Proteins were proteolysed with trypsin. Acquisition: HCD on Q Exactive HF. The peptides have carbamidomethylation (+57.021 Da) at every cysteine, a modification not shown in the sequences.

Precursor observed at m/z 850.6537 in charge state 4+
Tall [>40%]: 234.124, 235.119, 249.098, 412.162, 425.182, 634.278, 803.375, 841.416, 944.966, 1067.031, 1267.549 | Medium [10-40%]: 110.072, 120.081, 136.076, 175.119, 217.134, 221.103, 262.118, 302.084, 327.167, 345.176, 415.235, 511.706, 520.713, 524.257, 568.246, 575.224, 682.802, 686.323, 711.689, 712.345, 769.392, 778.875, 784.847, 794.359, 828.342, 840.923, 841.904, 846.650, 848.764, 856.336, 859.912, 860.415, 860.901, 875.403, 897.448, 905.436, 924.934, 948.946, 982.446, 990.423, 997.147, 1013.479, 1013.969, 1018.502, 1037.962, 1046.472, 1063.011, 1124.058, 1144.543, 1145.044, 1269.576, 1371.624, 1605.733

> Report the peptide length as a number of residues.
30 amino acid residues.

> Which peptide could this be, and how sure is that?
[Gln->pyro-Glu]-QHYYGSHPSINPFGIIPHGPNIDYTSPHDR (0.99)

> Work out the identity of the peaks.
immonium H: 110.072
immonium F: 120.081
immonium Y: 136.076
y1+: 175.119
a2+: 221.103
int. HP: 235.119
b2+: 249.098
b3+: 412.162
int. PFGI: 415.235
b9-H2O++: 511.706
b9++: 520.713
y4+: 524.257
b10-H2O++: 568.246
b4+: 575.224
b11++: 634.278
b12++: 682.802
y12++: 686.323
y19+++: 711.689
y6+: 712.345
b14++: 784.847
y14-H2O++: 794.359
y14++: 803.375
a7+: 828.342
y23+++: 848.764
b7+: 856.336
y15++: 859.912
y15++ 13C: 860.415
y7+: 875.403
y17++: 944.966
y8+: 990.423
y18++: 1018.502
y19++: 1067.031
y20++: 1124.058
b11+: 1267.549
y12+: 1371.624
y14+: 1605.733